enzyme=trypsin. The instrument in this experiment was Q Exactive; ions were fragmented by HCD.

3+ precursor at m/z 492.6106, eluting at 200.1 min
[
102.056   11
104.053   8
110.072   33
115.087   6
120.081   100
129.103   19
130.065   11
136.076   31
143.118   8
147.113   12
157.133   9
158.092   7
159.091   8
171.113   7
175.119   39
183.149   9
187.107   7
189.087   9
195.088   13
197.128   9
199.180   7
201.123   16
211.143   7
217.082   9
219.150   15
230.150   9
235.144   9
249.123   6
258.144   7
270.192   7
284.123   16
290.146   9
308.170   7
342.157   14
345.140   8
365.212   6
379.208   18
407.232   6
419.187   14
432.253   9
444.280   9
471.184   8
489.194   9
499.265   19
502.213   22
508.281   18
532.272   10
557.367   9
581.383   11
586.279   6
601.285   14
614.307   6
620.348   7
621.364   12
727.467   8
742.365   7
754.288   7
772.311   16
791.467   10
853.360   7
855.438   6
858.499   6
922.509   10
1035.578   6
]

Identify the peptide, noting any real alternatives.
VFGHLMGLLTM[+15.9949]IK
Assignment confidence: confident, 99%

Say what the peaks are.
104.05 -> imm. M, 110.07 -> imm. H, 120.08 -> imm. F, 129.10 -> y1-H2O, 147.11 -> y1, 219.15 -> a2, 308.17 -> internal GHL, 342.16 -> internal FGH, 407.23 -> y3, 444.28 -> y4-CH4SO, 508.28 -> y4, 557.37 -> y5-CH4SO, 621.36 -> y5, 727.47 -> y7-CH4SO, 742.37 -> b7, 791.47 -> y7, 922.51 -> y8

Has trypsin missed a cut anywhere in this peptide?
Missed sites: 0.